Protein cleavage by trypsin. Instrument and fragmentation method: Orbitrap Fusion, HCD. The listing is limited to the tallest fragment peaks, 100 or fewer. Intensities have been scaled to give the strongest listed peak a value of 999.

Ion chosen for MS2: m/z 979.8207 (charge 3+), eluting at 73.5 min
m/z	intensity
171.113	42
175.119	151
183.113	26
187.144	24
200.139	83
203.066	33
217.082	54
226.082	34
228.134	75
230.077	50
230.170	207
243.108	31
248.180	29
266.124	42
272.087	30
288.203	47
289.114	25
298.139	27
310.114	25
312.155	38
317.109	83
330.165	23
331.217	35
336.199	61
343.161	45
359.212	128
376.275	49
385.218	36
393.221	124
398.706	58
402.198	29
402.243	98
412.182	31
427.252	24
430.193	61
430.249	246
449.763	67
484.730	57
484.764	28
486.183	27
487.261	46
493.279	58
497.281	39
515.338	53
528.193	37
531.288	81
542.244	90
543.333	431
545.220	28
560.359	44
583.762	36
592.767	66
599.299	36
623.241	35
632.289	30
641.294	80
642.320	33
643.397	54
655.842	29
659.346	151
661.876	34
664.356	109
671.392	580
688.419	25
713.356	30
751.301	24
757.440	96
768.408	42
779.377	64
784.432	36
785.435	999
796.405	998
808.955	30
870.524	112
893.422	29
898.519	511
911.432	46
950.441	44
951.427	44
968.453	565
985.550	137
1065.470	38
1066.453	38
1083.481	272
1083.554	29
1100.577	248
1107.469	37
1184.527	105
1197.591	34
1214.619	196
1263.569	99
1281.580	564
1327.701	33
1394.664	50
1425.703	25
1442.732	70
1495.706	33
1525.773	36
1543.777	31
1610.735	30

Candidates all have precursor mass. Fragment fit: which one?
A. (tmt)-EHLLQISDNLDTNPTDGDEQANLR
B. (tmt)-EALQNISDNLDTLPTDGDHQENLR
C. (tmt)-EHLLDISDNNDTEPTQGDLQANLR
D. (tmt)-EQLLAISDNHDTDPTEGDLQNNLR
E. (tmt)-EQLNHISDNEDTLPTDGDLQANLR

Selected: B, (tmt)-EALQNISDNLDTLPTDGDHQENLR.

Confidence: 99%
Assignments: 175.119 [y1] | 200.139 [int. NI-CO] | 203.066 [int. SD] | 217.082 [int. DT] | 228.134 [int. NI] | 230.077 [int. DN] | 230.170 [tag ion] | 243.108 [int. QN] | 266.124 [int. HQ] | 288.203 [y2] | 310.114 [int. GDH] | 312.155 [int. LDT-H2O] | 317.109 [int. SDN] | 330.165 [int. LDT] | 331.217 [a1] | 343.161 [int. DNL] | 359.212 [b1] | 385.218 [y3-NH3] | 398.706 [y6²⁺] | 402.243 [y3] | 430.193 [int. NISD] | 430.249 [b2] | 484.730 [y8²⁺] | 486.183 [int. PTDGD] | 515.338 [a3] | 531.288 [y4] | 542.244 [y9²⁺] | 543.333 [b3] | 583.762 [y10-H2O²⁺] | 592.767 [y10²⁺] | 623.241 [int. PTDGDH] | 632.289 [y11-H2O²⁺] | 641.294 [y11²⁺] | 642.320 [y5-NH3] | 643.397 [a4] | 659.346 [y5] | 671.392 [b4] | 757.440 [a5] | 768.408 [b5-NH3] | 779.377 [y6-NH3] | 785.435 [b5] | 796.405 [y6] | 870.524 [a6] | 893.422 [y7-H2O] | 898.519 [b6] | 911.432 [y7] | 950.441 [y8-H2O] | 951.427 [y8-NH3] | 968.453 [y8] | 985.550 [b7] | 1065.470 [y9-H2O] | 1066.453 [y9-NH3] | 1083.481 [y9] | 1083.554 [b8-NH3] | 1100.577 [b8] | 1184.527 [y10] | 1197.591 [b9-NH3] | 1214.619 [b9] | 1263.569 [y11-H2O] | 1281.580 [y11] | 1327.701 [b10] | 1394.664 [y12] | 1425.703 [b11-NH3] | 1442.732 [b11] | 1495.706 [y13] | 1525.773 [b12-H2O] | 1543.777 [b12] | 1610.735 [y14]